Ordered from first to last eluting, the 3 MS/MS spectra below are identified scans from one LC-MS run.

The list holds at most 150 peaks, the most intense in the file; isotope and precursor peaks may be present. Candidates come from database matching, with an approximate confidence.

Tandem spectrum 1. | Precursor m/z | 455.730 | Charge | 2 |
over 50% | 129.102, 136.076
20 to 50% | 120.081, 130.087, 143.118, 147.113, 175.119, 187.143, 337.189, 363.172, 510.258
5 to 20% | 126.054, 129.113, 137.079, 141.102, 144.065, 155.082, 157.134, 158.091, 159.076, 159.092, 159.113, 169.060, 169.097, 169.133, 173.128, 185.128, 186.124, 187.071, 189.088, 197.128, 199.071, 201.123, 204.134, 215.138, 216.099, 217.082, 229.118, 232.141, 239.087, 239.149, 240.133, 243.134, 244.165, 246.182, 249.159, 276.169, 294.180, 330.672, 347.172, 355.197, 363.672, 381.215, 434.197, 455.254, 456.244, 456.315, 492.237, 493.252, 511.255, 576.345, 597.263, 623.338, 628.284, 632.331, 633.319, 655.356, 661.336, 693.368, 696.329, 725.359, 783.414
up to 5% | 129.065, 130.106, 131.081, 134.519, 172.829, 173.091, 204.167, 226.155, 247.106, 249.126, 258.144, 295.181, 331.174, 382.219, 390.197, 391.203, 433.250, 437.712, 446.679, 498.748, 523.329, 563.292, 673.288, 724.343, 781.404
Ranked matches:
* EGTIESFK 0.99
Fragment annotation: y1 147.113, y2 294.180, y3 381.215, y4 510.258, y5 623.338, y7 781.404, b2 187.071, y1-H2O 129.102, y1-NH3 130.087, y2-H2O 276.169, b2-H2O 169.060, a2 159.076, imm. F 120.081, y1-H2O 13C 130.106, y2 13C 295.181, y3 13C 382.219

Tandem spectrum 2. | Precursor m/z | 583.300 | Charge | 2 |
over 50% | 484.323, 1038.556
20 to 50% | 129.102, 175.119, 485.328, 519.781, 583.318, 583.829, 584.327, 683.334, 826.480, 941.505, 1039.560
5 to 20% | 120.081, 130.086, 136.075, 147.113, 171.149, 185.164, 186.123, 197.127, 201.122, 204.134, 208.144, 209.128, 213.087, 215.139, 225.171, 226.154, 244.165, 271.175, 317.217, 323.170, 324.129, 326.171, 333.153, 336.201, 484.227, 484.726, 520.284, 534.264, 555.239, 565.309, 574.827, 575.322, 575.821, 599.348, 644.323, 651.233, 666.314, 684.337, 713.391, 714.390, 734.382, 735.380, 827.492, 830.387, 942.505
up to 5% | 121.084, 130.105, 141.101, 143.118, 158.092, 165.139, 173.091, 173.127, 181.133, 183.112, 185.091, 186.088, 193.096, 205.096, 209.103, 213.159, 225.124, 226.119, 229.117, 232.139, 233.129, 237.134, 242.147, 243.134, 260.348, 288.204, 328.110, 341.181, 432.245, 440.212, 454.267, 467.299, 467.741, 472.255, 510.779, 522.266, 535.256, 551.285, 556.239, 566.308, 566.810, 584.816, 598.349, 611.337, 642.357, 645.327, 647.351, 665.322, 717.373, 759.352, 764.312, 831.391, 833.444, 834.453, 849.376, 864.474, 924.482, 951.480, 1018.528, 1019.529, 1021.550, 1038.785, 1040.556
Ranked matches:
* FGQVSISNASR 0.90
Fragment annotation: y1 175.119, y5 534.264, y6 647.351, y7 734.382, y8 833.444, y10 1018.528, b2 205.096, b3 333.153, y1-NH3 158.092, y9-H2O 2+ 472.255, imm. F 120.081, imm. F 13C 121.084, y7 13C 735.380, y8 13C 834.453, y10 13C 1019.529
Probably co-isolated: KPDLNDPVLR (2+), giving b2 226.154, y2 288.204, b3 341.181, b4 454.267, y4 484.323, y5 599.348, b6 683.334, y6 713.391, y7 826.480, y8 941.505, y9 1038.556

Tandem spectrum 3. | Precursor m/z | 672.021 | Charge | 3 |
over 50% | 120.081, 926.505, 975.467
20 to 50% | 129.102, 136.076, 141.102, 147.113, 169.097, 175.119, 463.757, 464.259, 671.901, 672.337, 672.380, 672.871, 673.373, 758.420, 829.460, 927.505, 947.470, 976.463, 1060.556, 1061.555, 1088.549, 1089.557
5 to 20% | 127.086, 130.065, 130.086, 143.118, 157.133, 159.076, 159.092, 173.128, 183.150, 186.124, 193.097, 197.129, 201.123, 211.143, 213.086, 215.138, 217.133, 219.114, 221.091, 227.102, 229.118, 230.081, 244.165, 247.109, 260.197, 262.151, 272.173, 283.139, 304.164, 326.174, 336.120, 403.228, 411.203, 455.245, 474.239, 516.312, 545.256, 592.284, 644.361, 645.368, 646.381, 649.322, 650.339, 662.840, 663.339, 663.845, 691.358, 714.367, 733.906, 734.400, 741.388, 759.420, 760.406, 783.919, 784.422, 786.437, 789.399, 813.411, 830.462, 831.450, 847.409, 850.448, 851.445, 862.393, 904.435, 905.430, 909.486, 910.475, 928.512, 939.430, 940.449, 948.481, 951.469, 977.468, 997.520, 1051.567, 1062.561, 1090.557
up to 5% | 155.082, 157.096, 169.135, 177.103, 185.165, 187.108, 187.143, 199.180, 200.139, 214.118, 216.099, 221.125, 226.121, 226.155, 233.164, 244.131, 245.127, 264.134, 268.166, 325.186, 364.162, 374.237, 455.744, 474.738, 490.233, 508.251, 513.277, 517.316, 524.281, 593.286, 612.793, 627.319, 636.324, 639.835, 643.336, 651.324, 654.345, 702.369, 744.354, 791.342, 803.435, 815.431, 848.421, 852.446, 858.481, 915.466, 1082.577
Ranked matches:
* LWDRFEGALPANQLVER 0.99
Fragment annotation: y1 175.119, y2 304.164, y3 403.228, y4 516.312, y5 644.361, y6 758.420, y7 829.460, y8 926.505, y8 2+ 463.757, b6 847.409, b7 904.435, b8 975.467, b9 1088.549, y6-NH3 741.388, y8-NH3 909.486, y8-NH3 2+ 455.245, y12-H2O 2+ 639.835, a2 272.173, a8 947.470, a9 1060.556, PAN internal 283.139, PANQL internal 524.281, imm. F 120.081, imm. W 159.092, y8-NH3 2+ 13C 455.744, y8 2+ 13C 464.259, y4 13C 517.316, y5 13C 645.368, y6 13C 759.420, y7 13C 830.462, y8 13C 927.505, y8 13C2 928.512, a8 13C 948.481, b8 13C 976.463, b8 13C2 977.468, a9 13C 1061.555, a9 13C2 1062.561, b9 13C 1089.557, b9 13C2 1090.557

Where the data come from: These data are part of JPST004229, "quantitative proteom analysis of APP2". The sample originates from Arabidopsis thaliana. The proteins had been digested by trypsin. These are HCD spectra acquired on Orbitrap Exploris 480.